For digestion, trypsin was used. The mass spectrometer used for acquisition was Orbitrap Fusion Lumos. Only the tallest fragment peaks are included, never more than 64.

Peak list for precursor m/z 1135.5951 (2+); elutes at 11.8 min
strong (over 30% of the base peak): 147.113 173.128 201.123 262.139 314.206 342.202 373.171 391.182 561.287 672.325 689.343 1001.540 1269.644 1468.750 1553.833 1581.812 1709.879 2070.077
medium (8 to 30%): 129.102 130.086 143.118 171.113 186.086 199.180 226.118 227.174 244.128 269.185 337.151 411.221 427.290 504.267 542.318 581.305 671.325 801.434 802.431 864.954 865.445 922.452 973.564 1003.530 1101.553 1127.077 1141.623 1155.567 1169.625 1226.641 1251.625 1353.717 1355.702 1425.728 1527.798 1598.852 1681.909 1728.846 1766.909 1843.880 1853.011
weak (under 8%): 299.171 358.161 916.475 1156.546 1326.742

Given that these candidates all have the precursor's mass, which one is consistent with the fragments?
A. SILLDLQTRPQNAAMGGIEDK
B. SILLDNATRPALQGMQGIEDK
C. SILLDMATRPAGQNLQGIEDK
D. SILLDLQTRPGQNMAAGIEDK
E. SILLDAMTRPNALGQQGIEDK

SILLDMATRPAGQNLQGIEDK (C). The number of matched b and y ions is 16 for A, 18 for B, 25 for C, 16 for D and 21 for E.

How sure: secure
Matched peaks: y1-H2O at 129.10, y1-NH3 at 130.09, internal GI-CO at 143.12, y1 at 147.11, internal GI at 171.11, a2 at 173.13, internal GQ at 186.09, internal IL-CO at 199.18, b2 at 201.12, internal PAG at 226.12, internal IL at 227.17, y2-H2O at 244.13, y2 at 262.14, internal LQG at 299.17, b3 at 314.21, internal LLD at 342.20, internal IED at 358.16, y3-H2O at 373.17, y3 at 391.18, b4 at 427.29, y4 at 504.27, b5 at 542.32, y5 at 561.29, internal PAGQNL at 581.31, y6-H2O at 671.33, y6-NH3 at 672.33, y6 at 689.34, y7 at 802.43, y8 at 916.48, y17^2 at 922.45, b9 at 1001.54, y10 at 1101.55, parent-NH3^2 at 1127.08, y11-NH3 at 1155.57, b11 at 1169.63, b12 at 1226.64, y12-H2O at 1251.63, y12 at 1269.64, y13 at 1425.73, b14 at 1468.75, a16 at 1681.91, b16 at 1709.88, y16 at 1728.85, b17 at 1766.91, y17 at 1843.88, y19 at 2070.08